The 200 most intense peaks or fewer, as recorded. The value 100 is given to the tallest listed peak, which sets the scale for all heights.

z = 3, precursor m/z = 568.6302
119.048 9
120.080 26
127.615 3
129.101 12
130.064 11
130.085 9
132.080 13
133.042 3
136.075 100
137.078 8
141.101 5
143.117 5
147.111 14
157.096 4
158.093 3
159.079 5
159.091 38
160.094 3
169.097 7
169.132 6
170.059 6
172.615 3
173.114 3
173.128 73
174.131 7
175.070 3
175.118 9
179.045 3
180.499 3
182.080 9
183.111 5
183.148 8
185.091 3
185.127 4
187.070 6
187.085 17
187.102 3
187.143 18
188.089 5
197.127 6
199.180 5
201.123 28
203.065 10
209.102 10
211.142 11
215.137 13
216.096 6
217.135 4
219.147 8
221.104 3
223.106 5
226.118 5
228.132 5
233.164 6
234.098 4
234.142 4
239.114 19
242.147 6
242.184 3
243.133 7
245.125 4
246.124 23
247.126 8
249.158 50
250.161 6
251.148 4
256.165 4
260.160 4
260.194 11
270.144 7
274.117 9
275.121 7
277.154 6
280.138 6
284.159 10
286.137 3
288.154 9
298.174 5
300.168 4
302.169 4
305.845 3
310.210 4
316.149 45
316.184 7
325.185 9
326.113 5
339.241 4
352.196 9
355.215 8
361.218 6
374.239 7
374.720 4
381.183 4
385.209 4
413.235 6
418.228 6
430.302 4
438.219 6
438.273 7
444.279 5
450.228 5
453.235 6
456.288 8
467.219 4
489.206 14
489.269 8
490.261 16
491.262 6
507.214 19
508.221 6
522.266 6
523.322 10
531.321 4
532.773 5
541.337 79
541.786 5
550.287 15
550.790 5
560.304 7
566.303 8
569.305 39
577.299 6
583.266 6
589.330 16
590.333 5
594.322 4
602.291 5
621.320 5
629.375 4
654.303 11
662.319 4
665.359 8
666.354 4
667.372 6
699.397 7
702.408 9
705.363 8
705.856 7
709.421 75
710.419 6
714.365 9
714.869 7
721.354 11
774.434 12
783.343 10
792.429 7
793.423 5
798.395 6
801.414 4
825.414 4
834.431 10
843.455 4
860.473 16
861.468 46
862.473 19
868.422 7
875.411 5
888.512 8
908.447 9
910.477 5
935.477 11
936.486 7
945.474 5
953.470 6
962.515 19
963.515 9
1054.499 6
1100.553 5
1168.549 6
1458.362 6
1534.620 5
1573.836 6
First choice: YLWAAHTSTLADNIK
How sure: 99%
Elemental formula: C78H118N20O23; Calculated monoisotopic mass: 1702.8679 Da; Share of listed intensity explained: 27%; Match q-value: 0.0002; Protein match: Protein LEG1 homolog (LEG1, Q6P5S2); Position in protein: 206-220; Organism: Homo sapiens; Precursor neutral mass: 1702.869 Da; Stretches of unproven order: Y1-L2, T9-L10
Ion assignments:
129.10	y1-H2O
130.09	y1-NH3
136.08	immonium Y
137.08	immonium Y iso1
147.11	y1
159.09	immonium W
160.09	immonium W iso1
242.18	y2-H2O
249.16	a2
250.16	a2 iso1
260.19	y2
277.15	b2
280.14	int(AAH)
284.16	int(STL-H2O)
302.17	int(STL)
374.24	y3
489.27	y4
550.29	y10²⁺
550.79	y10²⁺ iso1
560.30	y5
577.30	y11-NH3²⁺
621.32	y12²⁺
705.36	y13-H2O²⁺
714.37	y13²⁺
714.87	y13²⁺ iso1
774.43	y7
825.41	b7-H2O
843.46	y8-H2O
861.47	y8
862.47	y8 iso1
945.47	y9-NH3
962.52	y9
963.52	y9 iso1

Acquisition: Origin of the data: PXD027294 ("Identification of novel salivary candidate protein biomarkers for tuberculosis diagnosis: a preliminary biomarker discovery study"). The sample derives from Homo sapiens. The sample: material: saliva. Enzyme: trypsin. The peptide ions were fragmented by HCD; the mass spectrometer was Q Exactive.